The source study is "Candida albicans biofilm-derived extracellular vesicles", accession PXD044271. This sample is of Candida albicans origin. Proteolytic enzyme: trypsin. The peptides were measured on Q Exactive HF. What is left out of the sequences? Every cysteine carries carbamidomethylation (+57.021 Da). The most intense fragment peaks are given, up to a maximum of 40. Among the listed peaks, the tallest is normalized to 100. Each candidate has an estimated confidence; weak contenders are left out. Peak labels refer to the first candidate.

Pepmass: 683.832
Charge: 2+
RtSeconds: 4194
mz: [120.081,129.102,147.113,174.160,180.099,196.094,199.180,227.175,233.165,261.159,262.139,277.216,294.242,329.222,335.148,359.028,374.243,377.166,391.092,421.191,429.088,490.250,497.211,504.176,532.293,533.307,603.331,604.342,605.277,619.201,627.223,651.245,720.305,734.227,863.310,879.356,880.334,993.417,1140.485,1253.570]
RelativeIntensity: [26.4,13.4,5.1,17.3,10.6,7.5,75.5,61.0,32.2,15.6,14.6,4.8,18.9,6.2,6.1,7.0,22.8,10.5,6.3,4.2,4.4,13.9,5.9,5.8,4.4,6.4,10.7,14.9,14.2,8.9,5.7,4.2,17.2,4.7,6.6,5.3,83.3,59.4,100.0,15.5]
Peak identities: 147.113 y1 +K; 262.139 y2 +D; 377.166 y3 +D; 490.250 y4 +L; 605.277 y5 +D; 720.305 y6 +D; 880.334 y7 +C; 993.417 y8 +L; 497.211 y8(2+); 1140.485 y9 +F; 1253.570 y10 +L; 227.175 b2 +IL; 374.243 b3 +F; 129.102 y1-H2O; 863.310 y7-NH3; 199.180 a2; 233.165 int. LF-CO; 261.159 int. LF; 391.092 int. CDD; 421.191 int. FLC; 504.176 int. LCDD; 120.081 imm(F)
Possible sequences:
1) ILFLCDDLDDK (prob. 0.99)
Modified residues: only the fixed ones
Elemental formula: C60H95N13O21S
Bond coverage: 10 of 10
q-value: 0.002
Protein: pH-regulated antigen PRA1 (PRA1, P87020)
Location: 111-121
Taxon: Candida albicans
Precursor neutral mass: 1365.649 Da
Termini: one end was not made by the enzyme